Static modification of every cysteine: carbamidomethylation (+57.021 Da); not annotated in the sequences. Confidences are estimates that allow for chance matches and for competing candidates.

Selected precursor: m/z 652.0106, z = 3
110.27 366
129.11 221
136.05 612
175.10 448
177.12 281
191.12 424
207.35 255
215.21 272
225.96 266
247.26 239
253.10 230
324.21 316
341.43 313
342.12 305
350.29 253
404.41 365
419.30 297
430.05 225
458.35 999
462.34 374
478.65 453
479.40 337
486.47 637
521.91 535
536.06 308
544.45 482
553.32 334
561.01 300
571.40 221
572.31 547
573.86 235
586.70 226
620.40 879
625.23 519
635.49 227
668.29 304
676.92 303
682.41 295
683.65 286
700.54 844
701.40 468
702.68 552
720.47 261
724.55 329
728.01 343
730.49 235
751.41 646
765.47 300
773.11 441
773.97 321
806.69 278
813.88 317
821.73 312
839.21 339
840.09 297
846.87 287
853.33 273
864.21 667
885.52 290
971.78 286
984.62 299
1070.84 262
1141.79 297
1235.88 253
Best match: (carb)-AYDQVVHDVALQNLAVR (60%)
Identified fragments:
175.10	y1
458.35	y4
572.31	y5
700.54	y6
1235.88	y11
668.29	y12++
478.65	y13+++
839.21	y15++
620.40	b5
486.47	b8++
536.06	b9++
1141.79	b10
571.40	b10++
682.41	y6-H2O
110.27	immonium H
136.05	immonium Y
701.40	y6 isotope

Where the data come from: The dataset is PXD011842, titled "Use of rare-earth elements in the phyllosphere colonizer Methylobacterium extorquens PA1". The biological source of the sample is Methylorubrum extorquens PA1. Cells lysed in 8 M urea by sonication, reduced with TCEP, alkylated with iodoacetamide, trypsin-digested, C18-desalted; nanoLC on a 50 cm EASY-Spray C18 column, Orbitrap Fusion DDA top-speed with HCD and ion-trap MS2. The protease used was trypsin. Peptides were fragmented with HCD and the spectra were recorded on Orbitrap Fusion. Low-resolution MS/MS; allow 0.5 m/z on fragment masses.